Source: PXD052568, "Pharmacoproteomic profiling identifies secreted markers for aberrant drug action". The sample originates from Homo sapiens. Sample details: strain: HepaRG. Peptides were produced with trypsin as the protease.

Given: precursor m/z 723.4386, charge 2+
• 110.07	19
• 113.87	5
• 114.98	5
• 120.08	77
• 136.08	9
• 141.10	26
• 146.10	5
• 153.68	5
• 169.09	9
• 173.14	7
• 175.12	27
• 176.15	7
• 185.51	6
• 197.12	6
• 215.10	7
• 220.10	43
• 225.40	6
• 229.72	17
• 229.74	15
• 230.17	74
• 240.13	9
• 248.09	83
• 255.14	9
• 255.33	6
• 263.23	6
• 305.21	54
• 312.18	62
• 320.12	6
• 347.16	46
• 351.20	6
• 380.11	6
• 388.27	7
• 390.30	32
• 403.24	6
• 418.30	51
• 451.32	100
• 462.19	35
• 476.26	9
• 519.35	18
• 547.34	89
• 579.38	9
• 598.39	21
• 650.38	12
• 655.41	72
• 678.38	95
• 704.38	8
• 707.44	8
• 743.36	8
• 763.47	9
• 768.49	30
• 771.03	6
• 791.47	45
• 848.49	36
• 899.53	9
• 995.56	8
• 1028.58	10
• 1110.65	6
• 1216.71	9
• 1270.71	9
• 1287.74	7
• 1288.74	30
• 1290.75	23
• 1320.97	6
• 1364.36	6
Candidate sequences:
* (tmtpro)-LEMIGFK(tmtpro): 0.99
Theoretical neutral mass: 1444.8609 Da
Precursor error: +1.2 ppm
Intensity explained: 51%
Bonds covered: 6 of 6
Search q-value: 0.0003
Organism: Homo sapiens
Observed mass: 1444.863 Da
Fragment assignments: 120.08 immonium F, 305.21 cleaved tag, 390.30 a1, 418.30 b1, 451.32 y1, 519.35 a2, 547.34 b2, 598.39 y2, 650.38 a3, 655.41 y3, 678.38 b3, 763.47 a4, 768.49 y4, 791.47 b4, 848.49 b5, 899.53 y5, 995.56 b6, 1028.58 y6